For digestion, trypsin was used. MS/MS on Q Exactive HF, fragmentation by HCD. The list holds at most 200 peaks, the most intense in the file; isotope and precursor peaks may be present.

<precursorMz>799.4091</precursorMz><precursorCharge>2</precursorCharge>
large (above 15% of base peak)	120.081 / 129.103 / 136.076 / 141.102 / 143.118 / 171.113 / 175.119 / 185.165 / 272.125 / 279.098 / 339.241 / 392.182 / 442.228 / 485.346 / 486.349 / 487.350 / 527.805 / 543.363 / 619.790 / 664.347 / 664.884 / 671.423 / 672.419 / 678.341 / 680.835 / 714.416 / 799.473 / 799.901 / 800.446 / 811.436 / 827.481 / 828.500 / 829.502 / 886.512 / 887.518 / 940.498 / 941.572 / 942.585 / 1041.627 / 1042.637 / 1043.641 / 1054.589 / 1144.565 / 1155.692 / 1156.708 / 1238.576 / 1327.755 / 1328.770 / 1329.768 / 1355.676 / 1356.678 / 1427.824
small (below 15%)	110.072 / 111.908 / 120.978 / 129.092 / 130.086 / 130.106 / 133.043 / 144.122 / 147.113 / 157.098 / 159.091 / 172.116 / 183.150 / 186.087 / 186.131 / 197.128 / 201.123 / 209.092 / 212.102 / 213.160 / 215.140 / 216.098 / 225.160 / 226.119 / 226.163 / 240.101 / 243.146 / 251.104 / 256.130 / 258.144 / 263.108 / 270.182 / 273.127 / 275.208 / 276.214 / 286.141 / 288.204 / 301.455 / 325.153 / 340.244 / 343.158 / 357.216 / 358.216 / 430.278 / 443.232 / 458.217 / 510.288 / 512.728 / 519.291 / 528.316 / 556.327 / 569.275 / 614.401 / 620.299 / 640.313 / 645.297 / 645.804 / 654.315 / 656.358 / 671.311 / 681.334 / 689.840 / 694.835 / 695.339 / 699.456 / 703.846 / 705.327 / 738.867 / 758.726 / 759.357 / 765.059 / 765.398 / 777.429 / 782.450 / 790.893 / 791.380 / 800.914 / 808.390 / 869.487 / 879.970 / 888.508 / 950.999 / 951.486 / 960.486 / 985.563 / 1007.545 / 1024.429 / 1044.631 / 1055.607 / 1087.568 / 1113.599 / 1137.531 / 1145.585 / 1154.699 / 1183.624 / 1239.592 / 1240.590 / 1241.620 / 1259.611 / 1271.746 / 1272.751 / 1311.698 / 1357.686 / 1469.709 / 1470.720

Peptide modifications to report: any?
No, nothing to report.

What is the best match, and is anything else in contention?
KNPNGFYLFVEGGR - confident

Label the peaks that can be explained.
{"120.081": "imm F", "136.076": "imm Y", "175.119": "y1", "226.119": "b2-NH3", "243.146": "b2", "640.313": "b6-H2O", "664.347": "y6", "678.341": "y12^2", "703.846": "b13-NH3^2", "777.429": "y7", "790.893": "parent-NH3^2", "940.498": "y8", "1087.568": "y9", "1144.565": "y10", "1241.620": "y11-NH3", "1355.676": "y12", "1356.678": "y12 M+1", "1357.686": "y12 M+2", "1469.709": "y13", "1470.720": "y13 M+1"}
Probable co-eluting peptide: GLVGDITLENVPLKK (2+), giving y1 147.113, b2 171.113, b3 270.182, y2 275.208, b5 442.228, y4 485.346, y9 1041.627